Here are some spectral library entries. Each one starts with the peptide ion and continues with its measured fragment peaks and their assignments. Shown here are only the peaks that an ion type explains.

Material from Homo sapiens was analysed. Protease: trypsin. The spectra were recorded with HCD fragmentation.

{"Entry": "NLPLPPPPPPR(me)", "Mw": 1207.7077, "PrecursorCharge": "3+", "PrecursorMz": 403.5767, "mass_to_charge": [86.097,87.056,167.118,183.149,189.134,195.113,200.140,211.144,228.134,240.650,286.187,289.176,308.196,325.187,337.703,365.231,383.240,386.229,405.252,410.276,421.242,438.271,463.269,480.292,502.305,507.328,518.297,535.323,560.317,577.345,632.374,674.398,771.449], "relInt": [0.488,0.032,0.076,0.189,0.145,0.187,0.920,0.227,0.242,0.134,0.074,0.370,0.052,0.233,0.473,0.037,0.340,0.536,0.122,0.063,0.070,0.408,0.049,1.000,0.054,0.070,0.060,0.213,0.032,0.792,0.053,0.261,0.120], "label": ["imm. L/I","a1","int PP-CO","int LP-CO","y1","int PP","a2","int LP","b2","y4^2","y2","y5^2","int PLP","b3","y6^2","y3-H2O","y3","y7^2","int PLPP","a4","b4-NH3","b4","y4-NH3","y4","int PLPPP","a5","b5-NH3","b5","y5-NH3","y5","b6","y6","y7"]}
Posterior probability: 0.99